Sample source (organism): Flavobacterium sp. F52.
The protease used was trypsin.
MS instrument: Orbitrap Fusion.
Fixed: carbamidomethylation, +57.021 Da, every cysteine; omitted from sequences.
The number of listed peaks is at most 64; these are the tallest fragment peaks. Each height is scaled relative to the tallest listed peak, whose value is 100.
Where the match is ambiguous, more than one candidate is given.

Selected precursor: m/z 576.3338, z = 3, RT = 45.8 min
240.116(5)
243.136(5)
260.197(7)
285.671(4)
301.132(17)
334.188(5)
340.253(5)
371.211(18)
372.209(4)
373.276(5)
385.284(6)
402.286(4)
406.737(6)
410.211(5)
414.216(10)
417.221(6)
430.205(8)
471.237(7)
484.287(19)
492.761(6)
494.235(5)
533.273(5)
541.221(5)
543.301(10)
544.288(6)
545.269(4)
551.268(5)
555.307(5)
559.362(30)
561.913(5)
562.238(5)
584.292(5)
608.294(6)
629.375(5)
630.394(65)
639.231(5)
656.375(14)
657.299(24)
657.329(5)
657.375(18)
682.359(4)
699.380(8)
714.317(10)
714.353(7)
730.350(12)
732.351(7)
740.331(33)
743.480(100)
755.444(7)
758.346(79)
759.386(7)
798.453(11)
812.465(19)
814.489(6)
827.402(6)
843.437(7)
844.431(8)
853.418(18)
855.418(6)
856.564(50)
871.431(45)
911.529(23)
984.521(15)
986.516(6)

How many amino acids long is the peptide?
Number of residues: 15.

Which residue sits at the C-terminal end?
Lysine, i.e. K.

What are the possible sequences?
YHLGADTLLLAWILK
Probability correct: 0.99

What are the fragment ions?
y2 (260.197); b2 (301.132); int LAW (371.211); y3 (373.276); b3 (414.216); b4 (471.237); b9^2 (492.761); y4 (559.362); y5 (630.394); b6 (657.299); a7 (730.350); b7-18 (740.331); y6 (743.480); b7 (758.346); a8 (843.437); b8-18 (853.418); y7 (856.564); b8 (871.431); b9 (984.521)

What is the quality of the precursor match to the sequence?
Calc. m/z 576.3345, error -1.3 ppm.